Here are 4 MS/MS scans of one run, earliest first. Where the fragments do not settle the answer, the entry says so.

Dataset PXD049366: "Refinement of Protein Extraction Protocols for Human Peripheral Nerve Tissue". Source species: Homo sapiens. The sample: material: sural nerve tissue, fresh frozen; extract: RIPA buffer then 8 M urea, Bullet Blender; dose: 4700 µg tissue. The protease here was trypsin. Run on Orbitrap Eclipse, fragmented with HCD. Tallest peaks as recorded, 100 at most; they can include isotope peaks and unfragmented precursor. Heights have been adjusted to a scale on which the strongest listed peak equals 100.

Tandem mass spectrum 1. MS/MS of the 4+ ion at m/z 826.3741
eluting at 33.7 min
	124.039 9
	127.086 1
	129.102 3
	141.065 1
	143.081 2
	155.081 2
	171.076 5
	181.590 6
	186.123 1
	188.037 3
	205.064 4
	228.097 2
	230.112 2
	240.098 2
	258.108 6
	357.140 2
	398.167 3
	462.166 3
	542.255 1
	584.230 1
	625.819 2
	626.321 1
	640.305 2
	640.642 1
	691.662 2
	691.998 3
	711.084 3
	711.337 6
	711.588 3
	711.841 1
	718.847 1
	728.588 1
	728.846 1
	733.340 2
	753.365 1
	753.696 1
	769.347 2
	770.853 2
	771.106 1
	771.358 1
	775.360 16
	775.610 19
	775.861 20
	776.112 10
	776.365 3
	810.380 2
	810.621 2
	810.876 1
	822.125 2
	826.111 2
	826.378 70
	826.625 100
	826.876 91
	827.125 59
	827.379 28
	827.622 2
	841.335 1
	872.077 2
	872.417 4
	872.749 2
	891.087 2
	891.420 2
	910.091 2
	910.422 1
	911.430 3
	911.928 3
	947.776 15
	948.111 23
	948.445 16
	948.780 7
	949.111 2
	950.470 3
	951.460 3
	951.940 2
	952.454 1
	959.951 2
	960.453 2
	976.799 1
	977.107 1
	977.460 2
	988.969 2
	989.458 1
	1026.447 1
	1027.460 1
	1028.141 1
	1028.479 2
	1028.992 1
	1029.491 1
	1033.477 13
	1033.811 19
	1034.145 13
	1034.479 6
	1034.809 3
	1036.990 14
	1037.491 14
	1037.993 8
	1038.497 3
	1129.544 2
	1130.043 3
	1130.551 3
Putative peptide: GM(+15.99)P(+15.99)GSP(+15.99)GGPGSDGKPGPP(+15.99)GSQGESGRP(+15.99)GPP(+15.99)GPSGPR [0.30]
Peak annotations:
826.625: prec++++ isotope
826.876: prec++++ 2nd isotope
826.378: prec++++
827.125: prec++++ 3rd isotope
948.111: y31+++ isotope
775.861: y34++++ 2nd isotope
1033.811: y34+++ isotope
775.610: y34++++ isotope
775.360: y34++++
948.445: y31+++ 2nd isotope
947.776: y31+++
1037.491: y22++ isotope
1036.990: y22++
1034.145: y34+++ 2nd isotope
1033.477: y34+++
776.112: y34++++ 3rd isotope
1037.993: y22++ 2nd isotope
948.780: y31+++ 3rd isotope
1034.479: y34+++ 3rd isotope
258.108: internal-P(+15.99)GS
205.064: b2
872.417: y28+++ isotope
911.928: y19++ isotope
950.470: y10
1038.497: y22++ 3rd isotope
911.430: y19++
691.998: y22+++ isotope
398.167: b5-CH4SO
1130.043: y24++ isotope
1130.551: y24++ 2nd isotope
462.166: b5
872.077: y28+++
891.420: y29+++ isotope
872.749: y28+++ 2nd isotope
240.098: internal-P(+15.99)GS-H2O
1129.544: y24++
691.662: y22+++
959.951: y20++
625.819: y13++
822.125: prec-NH3++++
228.097: internal-P(+15.99)GG
891.087: y29+++
960.453: y20++ isotope
640.305: y20+++
910.091: y30+++
357.140: internal-PGSD
753.365: y24+++
976.799: y32+++
542.255: internal-PGSDGK
626.321: y13++ isotope
718.847: y15++
910.422: y30+++ isotope
640.642: y20+++ isotope
753.696: y24+++ isotope
141.065: b2-CH4SO

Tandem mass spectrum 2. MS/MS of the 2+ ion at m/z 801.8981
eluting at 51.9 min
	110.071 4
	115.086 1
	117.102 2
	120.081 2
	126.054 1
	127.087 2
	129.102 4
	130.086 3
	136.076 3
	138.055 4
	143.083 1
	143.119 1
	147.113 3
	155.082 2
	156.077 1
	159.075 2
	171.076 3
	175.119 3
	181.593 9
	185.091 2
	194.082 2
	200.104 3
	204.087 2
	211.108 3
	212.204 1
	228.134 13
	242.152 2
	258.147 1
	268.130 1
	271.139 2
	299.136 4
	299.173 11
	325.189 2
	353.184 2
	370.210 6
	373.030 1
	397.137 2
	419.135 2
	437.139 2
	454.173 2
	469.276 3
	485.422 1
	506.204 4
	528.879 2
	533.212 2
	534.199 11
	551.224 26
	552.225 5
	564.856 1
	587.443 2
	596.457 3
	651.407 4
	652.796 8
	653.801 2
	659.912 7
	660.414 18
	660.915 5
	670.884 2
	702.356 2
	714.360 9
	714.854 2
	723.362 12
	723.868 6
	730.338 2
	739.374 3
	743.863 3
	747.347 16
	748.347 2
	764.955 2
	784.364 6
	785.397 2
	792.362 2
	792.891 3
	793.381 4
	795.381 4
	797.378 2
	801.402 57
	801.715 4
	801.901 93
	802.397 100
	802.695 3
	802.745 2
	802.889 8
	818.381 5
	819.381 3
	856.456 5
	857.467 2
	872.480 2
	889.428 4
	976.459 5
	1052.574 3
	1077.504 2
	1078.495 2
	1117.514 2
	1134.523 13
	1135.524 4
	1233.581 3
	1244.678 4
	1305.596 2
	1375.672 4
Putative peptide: VQAAVGTSAAPVPSD(-18.01)NH [0.65]; VQAAVGTSAAPVPS(-18.01)DNH [0.25]
Same sequence; the site is what is uncertain.
Peak annotations (best match):
802.397: prec++ isotope
801.901: prec++
551.224: y5
747.347: y7
228.134: b2
1134.523: y12
534.199: y5-NH3
299.173: b3
370.210: b4
818.381: y8
976.459: y10
856.456: b10
552.225: y5 isotope
110.071: Imm-H
793.381: prec-NH3++
1375.672: y15
889.428: y9
1135.524: y12 isotope
1052.574: b12
819.381: y8 isotope
211.108: b2-NH3
1233.581: y13
792.891: prec-H2O++
469.276: b5
743.863: y16-NH3++
200.104: internal-QA
353.184: b4-NH3
454.173: y4
242.152: internal-AAV
159.075: internal-GT
271.139: internal-QAA
748.347: y7 isotope
1077.504: y11
1117.514: y12-NH3
437.139: y4-NH3
857.467: b10 isotope
185.091: internal-PS
533.212: y5-H2O
115.086: internal-AA-CO
156.077: y1
258.147: internal-VGT
143.083: internal-AA

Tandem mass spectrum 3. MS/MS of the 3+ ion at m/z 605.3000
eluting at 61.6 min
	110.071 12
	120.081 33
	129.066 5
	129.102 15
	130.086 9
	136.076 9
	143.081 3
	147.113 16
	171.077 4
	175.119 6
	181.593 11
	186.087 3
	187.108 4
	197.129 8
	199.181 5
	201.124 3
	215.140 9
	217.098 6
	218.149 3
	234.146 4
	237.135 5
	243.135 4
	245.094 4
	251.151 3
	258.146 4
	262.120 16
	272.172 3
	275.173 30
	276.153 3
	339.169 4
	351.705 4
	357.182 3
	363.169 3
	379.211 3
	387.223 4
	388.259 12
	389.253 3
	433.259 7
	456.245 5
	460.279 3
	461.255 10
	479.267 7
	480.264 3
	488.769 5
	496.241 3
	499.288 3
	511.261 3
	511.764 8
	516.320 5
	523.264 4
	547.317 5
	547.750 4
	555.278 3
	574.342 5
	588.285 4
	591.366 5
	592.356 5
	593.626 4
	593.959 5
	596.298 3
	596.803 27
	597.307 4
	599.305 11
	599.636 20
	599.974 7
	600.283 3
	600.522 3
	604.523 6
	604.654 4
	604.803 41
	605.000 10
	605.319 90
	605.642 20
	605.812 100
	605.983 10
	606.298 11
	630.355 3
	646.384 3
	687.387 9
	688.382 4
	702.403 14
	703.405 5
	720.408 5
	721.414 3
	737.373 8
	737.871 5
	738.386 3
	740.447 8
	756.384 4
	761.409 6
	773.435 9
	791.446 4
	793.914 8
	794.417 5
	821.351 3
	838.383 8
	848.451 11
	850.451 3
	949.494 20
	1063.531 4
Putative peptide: EIVHIQAGQC(+47.98)GNQIGAK [0.45]; EIVHLQAGQC(+47.98)GNQIGAK [0.45]
These differ only by I and L, which have the same mass.
Peak annotations (best match):
275.173: y3
599.636: prec-NH3+++
147.113: y1
129.102: y1-H2O
702.403: b6-H2O
110.071: Imm-H
388.259: y4
599.305: prec-H2O+++
848.451: b8
461.255: b4-H2O
215.140: a2
687.387: y7
130.086: y1-NH3
773.435: b7-H2O
838.383: y8
599.974: prec-NH3+++ isotope
479.267: b4
703.405: b6-H2O isotope
720.408: b6
592.356: b5
129.066: internal-AG
237.135: internal-VH
574.342: b5-H2O
516.320: y5
488.769: b9++
258.146: y3-NH3
387.223: b7-H2O++
351.705: b6-H2O++
243.135: b2
547.750: y11++
791.446: b7
201.124: y2-NH3
251.151: internal-HI
499.288: y5-NH3
630.355: y6
379.211: internal-HIQ
721.414: b6 isotope
218.149: y2
821.351: y8-NH3
186.087: internal-GQ

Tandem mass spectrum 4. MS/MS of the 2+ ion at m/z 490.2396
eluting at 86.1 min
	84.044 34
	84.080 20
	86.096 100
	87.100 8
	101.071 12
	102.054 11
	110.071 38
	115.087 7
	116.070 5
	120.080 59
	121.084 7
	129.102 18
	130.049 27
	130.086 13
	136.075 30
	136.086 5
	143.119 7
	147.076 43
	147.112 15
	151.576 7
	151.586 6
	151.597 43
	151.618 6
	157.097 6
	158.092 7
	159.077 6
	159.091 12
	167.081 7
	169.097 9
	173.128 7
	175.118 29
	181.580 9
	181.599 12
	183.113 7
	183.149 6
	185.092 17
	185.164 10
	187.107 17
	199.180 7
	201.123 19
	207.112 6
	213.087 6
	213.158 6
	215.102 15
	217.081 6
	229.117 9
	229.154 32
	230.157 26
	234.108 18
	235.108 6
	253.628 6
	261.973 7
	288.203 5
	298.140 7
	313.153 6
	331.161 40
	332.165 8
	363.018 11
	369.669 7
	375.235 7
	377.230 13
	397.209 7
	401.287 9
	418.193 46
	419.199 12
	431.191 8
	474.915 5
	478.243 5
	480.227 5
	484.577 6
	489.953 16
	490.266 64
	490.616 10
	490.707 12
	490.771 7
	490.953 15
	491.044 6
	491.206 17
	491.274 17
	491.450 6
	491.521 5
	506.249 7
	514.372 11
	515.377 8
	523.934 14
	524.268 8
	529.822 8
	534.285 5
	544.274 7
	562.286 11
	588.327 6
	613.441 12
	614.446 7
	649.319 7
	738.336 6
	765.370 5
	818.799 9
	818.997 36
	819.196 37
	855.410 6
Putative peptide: VDLSFSPSQ [0.98]
Molecular formula: C43H66N10O16
Monoisotopic mass: 978.4658 Da
Peak annotations:
86.096: Imm-L/I
120.080: Imm-F
418.193: y4
147.076: y1
331.161: y3
84.044: Imm-Q-NH3
130.049: y1-NH3
234.108: y2
187.107: a2
215.102: b2
419.199: y4 isotope
101.071: Imm-Q
562.286: b5
332.165: y3 isotope
87.100: Imm-L/I isotope
121.084: Imm-F isotope
649.319: b6
397.209: b4-H2O
544.274: b5-H2O
313.153: y3-H2O
217.081: y2-NH3
765.370: y7